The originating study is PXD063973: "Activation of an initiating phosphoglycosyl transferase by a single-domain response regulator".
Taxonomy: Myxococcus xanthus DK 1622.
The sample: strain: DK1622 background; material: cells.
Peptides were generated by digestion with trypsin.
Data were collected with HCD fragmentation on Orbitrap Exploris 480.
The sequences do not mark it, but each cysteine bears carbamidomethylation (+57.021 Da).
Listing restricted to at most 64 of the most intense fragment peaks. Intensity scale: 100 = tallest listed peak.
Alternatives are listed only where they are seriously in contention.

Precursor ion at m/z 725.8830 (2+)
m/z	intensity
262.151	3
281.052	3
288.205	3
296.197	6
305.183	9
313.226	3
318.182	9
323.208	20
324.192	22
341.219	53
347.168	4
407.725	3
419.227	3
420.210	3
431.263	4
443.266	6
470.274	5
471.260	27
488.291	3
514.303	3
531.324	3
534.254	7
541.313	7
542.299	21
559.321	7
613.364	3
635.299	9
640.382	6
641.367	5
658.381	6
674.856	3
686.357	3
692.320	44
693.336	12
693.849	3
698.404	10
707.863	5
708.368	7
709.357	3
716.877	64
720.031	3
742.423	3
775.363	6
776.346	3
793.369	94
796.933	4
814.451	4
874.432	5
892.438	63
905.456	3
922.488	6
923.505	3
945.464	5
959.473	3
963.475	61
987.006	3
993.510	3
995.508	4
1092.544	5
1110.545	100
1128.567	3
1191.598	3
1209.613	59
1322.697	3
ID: QLVFAVTGTNDASK
ID confidence: 99%
Competing matches: none close
Chemical formula: C63H103N17O22; Cleavages seen: 11 of 13; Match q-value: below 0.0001; Source protein: MYXO-CTERM domain-containing protein (MXAN_5453, Q1D177); Residues: 177-190
Explained peaks: 305.183 y3, 420.210 y4, 534.254 y5, 635.299 y6, 692.320 y7, 793.369 y8, 892.438 y9, 963.475 y10, 1110.545 y11, 1209.613 y12, 1322.697 y13, 341.219 b3, 488.291 b4, 559.321 b5, 775.363 y8-H2O, 776.346 y8-NH3, 874.432 y9-H2O, 945.464 y10-H2O, 1092.544 y11-H2O, 1191.598 y12-H2O, 323.208 b3-H2O, 324.192 b3-NH3, 470.274 b4-H2O, 471.260 b4-NH3, 541.313 b5-H2O, 542.299 b5-NH3, 640.382 b6-H2O, 641.367 b6-NH3, 742.423 b7-NH3, 1128.567 b11-H2O, 313.226 a3, 716.877 precursor-H2O++, 318.182 internal-VFA, 419.227 internal-FAVT, 431.263 internal-LVFA